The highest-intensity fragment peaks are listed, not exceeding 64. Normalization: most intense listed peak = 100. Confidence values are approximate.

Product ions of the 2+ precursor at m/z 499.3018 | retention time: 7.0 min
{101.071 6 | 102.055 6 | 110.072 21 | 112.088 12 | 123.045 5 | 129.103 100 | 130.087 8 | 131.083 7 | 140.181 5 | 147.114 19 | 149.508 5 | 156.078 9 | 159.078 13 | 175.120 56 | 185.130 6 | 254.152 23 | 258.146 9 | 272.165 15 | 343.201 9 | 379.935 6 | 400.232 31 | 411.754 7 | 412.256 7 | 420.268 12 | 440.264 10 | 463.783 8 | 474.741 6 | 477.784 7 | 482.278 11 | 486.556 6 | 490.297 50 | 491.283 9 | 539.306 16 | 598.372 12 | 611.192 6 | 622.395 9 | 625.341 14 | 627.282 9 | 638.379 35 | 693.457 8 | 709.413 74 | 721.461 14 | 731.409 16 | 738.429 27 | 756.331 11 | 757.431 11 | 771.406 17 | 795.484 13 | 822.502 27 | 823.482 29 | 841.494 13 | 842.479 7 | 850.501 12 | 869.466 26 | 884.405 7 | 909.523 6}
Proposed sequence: ASLAVRPQR
Conf.: secure, 99%
Modified residues: none | Chemical formula: C42H76N16O12 | Mass error: +6.2 ppm | Explained intensity: 49% | Cleavages seen: 6 of 8 | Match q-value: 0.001 | Protein: Flagellar assembly protein FliH/Type III secretion system HrpE (DEACI_0268, A0A8S0XCZ6) | Position in protein: 177-185 | Organism: Acididesulfobacillus acetoxydans | Neutral mass: 996.589 Da
Fragment annotation:
{101.071 6 imm(Q) | 102.055 6 none | 110.072 21 none | 112.088 12 imm(R-NH3) | 123.045 5 none | 129.103 100 none | 130.087 8 none | 131.083 7 a2 | 140.181 5 none | 147.114 19 none | 149.508 5 none | 156.078 9 none | 159.078 13 b2 | 175.120 56 y1 | 185.130 6 internal LA | 254.152 23 b3-H2O | 258.146 9 none | 272.165 15 b3 | 343.201 9 b4 | 379.935 6 none | 400.232 31 y3 | 411.754 7 y7-NH3²⁺ | 412.256 7 none | 420.268 12 y7²⁺ | 440.264 10 none | 463.783 8 y8²⁺ | 474.741 6 none | 477.784 7 none | 482.278 11 none | 486.556 6 none | 490.297 50 p-H2O²⁺ | 491.283 9 none | 539.306 16 y4-NH3 | 598.372 12 b6 | 611.192 6 none | 622.395 9 none | 625.341 14 none | 627.282 9 none | 638.379 35 y5-NH3 | 693.457 8 none | 709.413 74 y6-NH3 | 721.461 14 none | 731.409 16 none | 738.429 27 none | 756.331 11 none | 757.431 11 none | 771.406 17 none | 795.484 13 none | 822.502 27 y7-NH3 | 823.482 29 b8 | 841.494 13 none | 842.479 7 none | 850.501 12 none | 869.466 26 none | 884.405 7 none | 909.523 6 y8-NH3}

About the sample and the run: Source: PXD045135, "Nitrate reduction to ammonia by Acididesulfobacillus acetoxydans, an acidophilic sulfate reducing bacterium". Sample: Acididesulfobacillus acetoxydans. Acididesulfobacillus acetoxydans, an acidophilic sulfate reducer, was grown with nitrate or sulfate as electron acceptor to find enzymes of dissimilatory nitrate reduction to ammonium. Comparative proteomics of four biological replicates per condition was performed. Recorded for this sample: strain: DSM 29876; material: cells; medium: anoxic basal medium with glycerol and yeast extract; time: mid-exponential phase; treatment: nitrate as electron acceptor (20 mM nitrate). The proteins underwent trypsin digestion. Setup: Orbitrap Exploris 480, HCD.